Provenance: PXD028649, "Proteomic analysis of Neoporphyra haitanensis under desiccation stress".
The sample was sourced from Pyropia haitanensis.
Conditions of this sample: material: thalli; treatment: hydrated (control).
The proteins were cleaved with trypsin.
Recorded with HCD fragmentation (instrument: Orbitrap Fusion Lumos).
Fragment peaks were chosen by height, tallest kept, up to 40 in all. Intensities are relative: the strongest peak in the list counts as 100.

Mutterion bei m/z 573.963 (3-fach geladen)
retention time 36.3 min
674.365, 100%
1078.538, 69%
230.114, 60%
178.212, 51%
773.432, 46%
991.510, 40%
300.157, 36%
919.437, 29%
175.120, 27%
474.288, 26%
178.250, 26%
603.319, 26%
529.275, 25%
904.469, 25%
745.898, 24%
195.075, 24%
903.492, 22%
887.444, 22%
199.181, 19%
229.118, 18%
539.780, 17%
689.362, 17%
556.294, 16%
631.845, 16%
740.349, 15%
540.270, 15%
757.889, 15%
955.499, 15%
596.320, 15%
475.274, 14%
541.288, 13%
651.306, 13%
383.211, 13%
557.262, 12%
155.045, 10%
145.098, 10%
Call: TQLDALSSMVAEGNKR
Assignment confidence: 99%
Competing matches: none
Mods: none
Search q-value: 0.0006
Precursor neutral mass: 1718.867 Da
Cleavage: one end was not made by the enzyme
Order not shown by the fragments: T1-Q2, G13-K15
Annotation:
  175.120 y1
  229.118 int LD
  230.114 b2
  300.157 int LDA
  474.288 y4
  529.275 b5
  539.780 y10++
  596.320 y11++
  603.319 y5
  631.845 y12++
  674.365 y6
  689.362 y13++
  745.898 y14++
  773.432 y7
  887.444 y8-NH3
  904.469 y8
  991.510 y9
  1078.538 y10